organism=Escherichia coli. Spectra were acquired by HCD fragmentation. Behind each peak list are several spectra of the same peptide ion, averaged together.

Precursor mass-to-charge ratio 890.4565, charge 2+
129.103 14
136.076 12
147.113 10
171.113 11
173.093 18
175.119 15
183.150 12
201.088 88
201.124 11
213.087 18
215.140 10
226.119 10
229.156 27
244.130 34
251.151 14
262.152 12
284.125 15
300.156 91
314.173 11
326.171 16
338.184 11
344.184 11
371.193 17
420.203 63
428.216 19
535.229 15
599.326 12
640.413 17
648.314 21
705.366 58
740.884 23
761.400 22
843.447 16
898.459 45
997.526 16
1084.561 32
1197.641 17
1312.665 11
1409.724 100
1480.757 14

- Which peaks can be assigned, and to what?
  175.12 y1, 420.20 y4, 535.23 y5, 648.31 y6, 761.40 y7, 898.46 y8, 997.53 y9, 1084.56 y10, 1197.64 y11, 599.33 y11^2+, 1312.67 y12, 1409.72 y13, 705.37 y13^2+, 1480.76 y14, 740.88 y14^2+, 201.09 b2, 300.16 b3, 371.19 b4, 173.09 a2, 171.11 internal VA, 201.12 internal LS, 213.09 internal PD, 251.15 internal HL, 284.13 internal APD, 326.17 internal PDL

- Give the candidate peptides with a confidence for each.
  - AEVAPDLSVHLLDGMGR (prob. 0.99)

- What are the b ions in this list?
  b2, b3 and b4.